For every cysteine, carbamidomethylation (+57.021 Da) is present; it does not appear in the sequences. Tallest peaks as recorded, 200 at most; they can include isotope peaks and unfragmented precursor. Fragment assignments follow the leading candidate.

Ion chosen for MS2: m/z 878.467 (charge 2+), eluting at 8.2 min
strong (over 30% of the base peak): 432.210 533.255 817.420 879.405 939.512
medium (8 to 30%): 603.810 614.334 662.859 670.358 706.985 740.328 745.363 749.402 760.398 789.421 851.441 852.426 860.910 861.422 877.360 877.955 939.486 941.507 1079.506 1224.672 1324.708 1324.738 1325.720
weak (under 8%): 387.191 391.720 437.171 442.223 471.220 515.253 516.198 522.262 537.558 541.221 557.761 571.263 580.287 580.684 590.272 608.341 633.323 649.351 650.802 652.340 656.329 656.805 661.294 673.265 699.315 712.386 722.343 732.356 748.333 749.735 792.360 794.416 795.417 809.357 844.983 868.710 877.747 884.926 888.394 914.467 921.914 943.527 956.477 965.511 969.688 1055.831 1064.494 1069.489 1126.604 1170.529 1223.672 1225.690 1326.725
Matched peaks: [(432.210, "y4"), (533.255, "y5 +T"), (939.512, "y9"), (670.358, "b6"), (817.420, "b7 +F"), (914.467, "b8 +P"), (1223.672, "b11 +PLV"), (1324.738, "b12 +T"), (662.859, "b12++"), (515.253, "y5-H2O"), (652.340, "b6-H2O"), (789.421, "a7"), (1224.672, "b11 isotope")]
Shortlist:
1. VREDLGFPPLVTPTSQ 80%

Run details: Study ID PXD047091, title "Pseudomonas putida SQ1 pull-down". Organism: Pseudomonas putida. Lysates labelled with 10 µM ABP3 or DMSO (37 °C, 2 h), reduced/alkylated, precipitated, streptavidin pull-down, on-bead trypsin digest; EvoSep One 100SPD, 8 cm column, DDA on Bruker timsTOF HT. Conditions of this sample: strain: SQ1; material: cell lysate; medium: sulfoquinovose; extract: streptavidin pull-down, on-bead digest. Proteolysis: trypsin. Recorded on Bruker Daltonics timsTOF series.